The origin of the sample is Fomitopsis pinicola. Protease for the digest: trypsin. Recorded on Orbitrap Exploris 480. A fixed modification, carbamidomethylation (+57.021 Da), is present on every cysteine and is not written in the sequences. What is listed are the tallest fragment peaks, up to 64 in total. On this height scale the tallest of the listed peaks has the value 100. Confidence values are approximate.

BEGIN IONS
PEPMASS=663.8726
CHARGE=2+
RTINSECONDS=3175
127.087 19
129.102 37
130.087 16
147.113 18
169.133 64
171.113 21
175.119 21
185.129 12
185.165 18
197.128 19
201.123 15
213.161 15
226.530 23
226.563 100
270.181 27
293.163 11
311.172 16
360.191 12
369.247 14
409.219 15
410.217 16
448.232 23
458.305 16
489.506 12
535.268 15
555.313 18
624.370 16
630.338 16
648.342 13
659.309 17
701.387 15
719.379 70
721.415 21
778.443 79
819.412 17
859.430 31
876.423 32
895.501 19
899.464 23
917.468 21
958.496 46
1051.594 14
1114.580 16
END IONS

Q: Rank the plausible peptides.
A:
* VLGVVSISDQPGR: 0.99

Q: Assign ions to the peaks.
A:
y1	175.119
y6	659.309
y8	859.430
y9	958.496
y11	1114.580
b2	213.161
b3	270.181
b4	369.247
a2	185.165

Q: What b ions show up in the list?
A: b2, b3 and b4.